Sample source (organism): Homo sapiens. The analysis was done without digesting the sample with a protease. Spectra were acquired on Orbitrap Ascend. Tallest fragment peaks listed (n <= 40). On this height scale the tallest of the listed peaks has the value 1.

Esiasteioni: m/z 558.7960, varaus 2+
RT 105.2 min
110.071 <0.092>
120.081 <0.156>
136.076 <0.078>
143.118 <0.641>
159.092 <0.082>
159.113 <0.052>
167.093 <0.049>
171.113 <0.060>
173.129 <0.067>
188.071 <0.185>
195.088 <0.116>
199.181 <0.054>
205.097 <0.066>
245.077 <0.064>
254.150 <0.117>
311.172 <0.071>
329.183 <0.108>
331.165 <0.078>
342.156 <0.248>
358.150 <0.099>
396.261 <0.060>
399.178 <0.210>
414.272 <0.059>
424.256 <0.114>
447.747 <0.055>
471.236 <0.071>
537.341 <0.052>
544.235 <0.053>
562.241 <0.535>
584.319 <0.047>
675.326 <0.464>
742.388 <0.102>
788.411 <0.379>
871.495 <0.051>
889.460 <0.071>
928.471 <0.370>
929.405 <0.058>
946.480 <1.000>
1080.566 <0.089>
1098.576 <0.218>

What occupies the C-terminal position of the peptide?
Tryptophan (W)

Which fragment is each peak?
{"205.097": "y1", "342.156": "y2", "399.178": "y3", "562.241": "y4", "675.326": "y5", "788.411": "y6", "889.460": "y7", "946.480": "y8", "171.113": "b2", "329.183": "b4", "544.235": "y4-H2O", "928.471": "y8-H2O", "311.172": "b4-H2O", "424.256": "b5-H2O", "537.341": "b6-H2O", "447.747": "b9-H2O^2+", "143.118": "a2", "167.093": "internal-GH-CO", "195.088": "internal-GH", "358.150": "internal-YGH", "471.236": "internal-IYGH", "110.071": "imm. H", "136.076": "imm. Y", "159.092": "imm. W"}

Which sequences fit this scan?
GIGTLIYGHW
Confidence: 99%
Other possibilities: none close

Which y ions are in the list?
y1, y2, y3, y4, y5, y6, y7 and y8.

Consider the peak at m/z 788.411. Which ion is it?
m/z 788.411 corresponds to y6, i.e. the last 6 residues (LIYGHW), charge 1+.

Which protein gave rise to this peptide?
NADH dehydrogenase [ubiquinone] 1 alpha subcomplex subunit 13 (NDUFA13, Q9P0J0), residues 39 to 48.

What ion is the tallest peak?
Ion: y8. m/z: 946.480. Corresponds to the last 8 residues (GTLIYGHW), charge 1+.